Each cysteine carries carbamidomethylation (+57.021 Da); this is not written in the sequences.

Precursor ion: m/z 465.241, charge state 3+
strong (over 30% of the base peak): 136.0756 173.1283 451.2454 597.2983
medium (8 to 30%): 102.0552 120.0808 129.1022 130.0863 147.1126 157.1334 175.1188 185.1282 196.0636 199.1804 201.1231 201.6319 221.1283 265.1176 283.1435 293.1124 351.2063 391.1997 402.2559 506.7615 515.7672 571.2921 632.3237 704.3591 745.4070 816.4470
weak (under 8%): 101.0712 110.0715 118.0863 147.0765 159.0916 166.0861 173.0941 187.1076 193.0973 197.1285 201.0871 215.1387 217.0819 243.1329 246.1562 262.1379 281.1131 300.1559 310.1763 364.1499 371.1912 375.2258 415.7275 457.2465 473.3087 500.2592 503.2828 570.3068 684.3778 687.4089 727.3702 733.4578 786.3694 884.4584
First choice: SLYEAELADARR (confident)
Elemental formula: C59H96N18O21
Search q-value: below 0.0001
From protein: Lamin-B2 (lmnb2, B3DFN3)
Annotation: E immonium at 102.0552; Y immonium at 136.0756; int(LA-CO) at 157.1334; a2 at 173.1283; y1 at 175.1188; int(LA) at 185.1282; int(EA) at 201.0871; b2 at 201.1231; y3++ at 201.6319; int(EL-CO) at 215.1387; int(EL) at 243.1329; int(YE-CO) at 265.1176; int(YE) at 293.1124; int(LAD) at 300.1559; y6++ at 351.2063; int(YEA) at 364.1499; int(LADA) at 371.1912; y3 at 402.2559; y7++ at 415.7275; y8++ at 451.2454; y4-NH3 at 500.2592; y9-H2O++ at 506.7615; y9++ at 515.7672; y5-H2O at 570.3068; y5-NH3 at 571.2921; y10++ at 597.2983; y6-NH3 at 684.3778; y8-NH3 at 884.4584

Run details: Species of origin: Danio rerio. Conditions of this sample: material: whole brain homogenate. The sample was digested using trypsin. Acquisition was done on Q Exactive.